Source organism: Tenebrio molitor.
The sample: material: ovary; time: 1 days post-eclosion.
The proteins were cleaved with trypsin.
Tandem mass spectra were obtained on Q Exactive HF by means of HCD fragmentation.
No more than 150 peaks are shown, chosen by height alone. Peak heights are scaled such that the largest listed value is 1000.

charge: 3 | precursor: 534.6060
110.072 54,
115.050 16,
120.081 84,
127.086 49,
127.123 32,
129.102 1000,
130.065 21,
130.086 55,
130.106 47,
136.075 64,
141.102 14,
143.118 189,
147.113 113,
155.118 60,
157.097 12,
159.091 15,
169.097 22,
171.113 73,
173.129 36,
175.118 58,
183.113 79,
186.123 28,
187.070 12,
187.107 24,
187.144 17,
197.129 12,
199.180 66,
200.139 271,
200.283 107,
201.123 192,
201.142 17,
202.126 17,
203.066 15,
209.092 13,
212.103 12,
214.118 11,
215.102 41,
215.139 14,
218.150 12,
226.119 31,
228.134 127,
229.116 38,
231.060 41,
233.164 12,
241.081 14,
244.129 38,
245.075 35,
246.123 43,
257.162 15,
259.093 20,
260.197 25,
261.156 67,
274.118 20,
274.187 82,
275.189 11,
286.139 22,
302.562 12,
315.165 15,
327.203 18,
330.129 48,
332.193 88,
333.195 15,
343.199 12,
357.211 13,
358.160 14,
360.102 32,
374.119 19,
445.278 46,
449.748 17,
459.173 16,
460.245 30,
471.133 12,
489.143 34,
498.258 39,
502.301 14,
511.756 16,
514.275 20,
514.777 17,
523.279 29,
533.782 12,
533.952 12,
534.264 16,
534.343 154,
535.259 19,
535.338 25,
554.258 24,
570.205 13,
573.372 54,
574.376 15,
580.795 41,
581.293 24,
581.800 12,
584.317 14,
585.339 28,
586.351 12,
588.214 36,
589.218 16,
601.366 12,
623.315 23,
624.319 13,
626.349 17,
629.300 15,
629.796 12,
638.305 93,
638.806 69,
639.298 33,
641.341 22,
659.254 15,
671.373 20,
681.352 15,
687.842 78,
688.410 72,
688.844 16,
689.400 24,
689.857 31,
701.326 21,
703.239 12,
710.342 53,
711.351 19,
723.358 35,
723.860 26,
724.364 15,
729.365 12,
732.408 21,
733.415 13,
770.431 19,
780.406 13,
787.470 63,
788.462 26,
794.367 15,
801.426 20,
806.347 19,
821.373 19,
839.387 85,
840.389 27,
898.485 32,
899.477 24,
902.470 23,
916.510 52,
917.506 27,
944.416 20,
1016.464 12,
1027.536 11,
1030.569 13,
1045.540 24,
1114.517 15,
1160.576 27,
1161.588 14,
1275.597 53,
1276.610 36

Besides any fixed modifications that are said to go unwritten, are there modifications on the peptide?
Yes. Mods: carbamidomethylation on the N-terminus.

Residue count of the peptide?
Its length is 14 residues.

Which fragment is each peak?
y1 +K 147.113, y2 +N 261.156, y3 +A 332.193, y4 +I 445.278, y5 +K 573.372, y7 +VD 787.470, y8 +E 916.510, y9 +E 1045.540, y9++ 523.279, y10 +D 1160.576, y10++ 580.795, y11 +D 1275.597, y11++ 638.305, y12++ +V 687.842, y13++ +A 723.358, b1 +(+57.02)-V 157.097, b2 +A 228.134, b3 +V 327.203, y1-NH3 130.086, y2-NH3 244.129, y3-NH3 315.165, y6-NH3 671.373, y7-NH3 770.431, y8-NH3 899.477, y8-H2O++ 449.748, y9-H2O 1027.536, y9-H2O++ 514.275, y11-H2O++ 629.300, a1 129.102, a2 200.139, internal-AV-CO 143.118, internal-AV 171.113, internal-VD-CO 187.107, internal-EV-CO 201.123, internal-DD-CO 203.066, internal-VD 215.102, internal-EV 229.116, internal-DD 231.060, internal-EE-H2O 241.081, internal-DE 245.075, internal-EE 259.093, internal-AVD 286.139, internal-VDD 330.129, internal-VDK 343.199, internal-DKI 357.211, internal-EEV 358.160, internal-DDE 360.102, internal-DEE 374.119, internal-VDDE 459.173, internal-DDEE 489.143, a1 isotope 130.106, a2 isotope 201.142, internal-EV-CO isotope 202.126, y3 isotope 333.195, y9-H2O++ isotope 514.777, y5 isotope 574.376, y10++ isotope 581.293, y11-H2O++ isotope 629.796, y11++ isotope 638.806, y13++ isotope 723.860, y13++ 2nd isotope 724.364, y8 isotope 917.506, y10 isotope 1161.588, y11 isotope 1276.610

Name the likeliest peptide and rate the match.
(+57.02)-VAVDDEEVDKIANK (prob. 0.85)

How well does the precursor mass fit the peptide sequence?
Theoretical m/z = 534.6054, thus error = +1.1 ppm.

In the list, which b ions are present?
b1, b2 and b3.

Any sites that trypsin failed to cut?
missed=1; after K10.